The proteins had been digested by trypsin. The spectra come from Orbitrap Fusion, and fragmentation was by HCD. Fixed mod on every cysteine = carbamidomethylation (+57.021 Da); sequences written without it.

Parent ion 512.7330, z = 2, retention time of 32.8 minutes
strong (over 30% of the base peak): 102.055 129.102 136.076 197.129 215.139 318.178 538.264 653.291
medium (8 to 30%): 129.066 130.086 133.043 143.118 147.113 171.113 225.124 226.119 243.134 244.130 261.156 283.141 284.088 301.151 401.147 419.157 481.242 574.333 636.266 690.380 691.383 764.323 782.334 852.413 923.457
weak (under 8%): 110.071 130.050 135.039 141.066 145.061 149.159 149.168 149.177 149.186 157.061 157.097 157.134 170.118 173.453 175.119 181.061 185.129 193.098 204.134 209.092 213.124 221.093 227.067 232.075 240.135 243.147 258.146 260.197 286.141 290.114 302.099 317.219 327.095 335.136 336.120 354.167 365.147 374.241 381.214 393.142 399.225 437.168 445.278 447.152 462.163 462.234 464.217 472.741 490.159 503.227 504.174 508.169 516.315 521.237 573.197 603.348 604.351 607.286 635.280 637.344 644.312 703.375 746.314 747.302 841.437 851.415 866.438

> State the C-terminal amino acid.
Lysine, symbol K.

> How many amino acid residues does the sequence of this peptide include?
Length: 9 residues.

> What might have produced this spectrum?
{"ELEN[Deamidated]GYGNK": "99%"}

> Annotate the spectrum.
| m/z | ion |
|---|---|
| 102.055 | a1 |
| 129.102 | y1-H2O |
| 130.086 | y1-NH3 |
| 136.076 | imm. Y |
| 147.113 | y1 |
| 193.098 | internal-GY-CO |
| 215.139 | a2 |
| 221.093 | internal-GY |
| 225.124 | b2-H2O |
| 243.134 | b2 |
| 243.147 | y2-H2O |
| 244.130 | y2-NH3 |
| 261.156 | y2 |
| 284.088 | internal-EN[Deamidated]G-H2O |
| 301.151 | y3-NH3 |
| 302.099 | internal-EN[Deamidated]G |
| 318.178 | y3 |
| 335.136 | internal-YGN |
| 336.120 | internal-N[Deamidated]GY |
| 354.167 | b3-H2O |
| 393.142 | internal-N[Deamidated]GYG |
| 464.217 | y4-NH3 |
| 481.242 | y4 |
| 521.237 | y5-NH3 |
| 538.264 | y5 |
| 636.266 | y6-NH3 |
| 653.291 | y6 |
| 782.334 | y7 |

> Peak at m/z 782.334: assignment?
The annotation at m/z 782.334 is y7, which stands for the last 7 residues (ENGYGNK), charge 1+.

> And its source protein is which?
UDP-N-acetylmuramate--L-alanine ligase (murC, Q8RDQ2), residues 323 to 331.

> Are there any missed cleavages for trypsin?
No site was missed.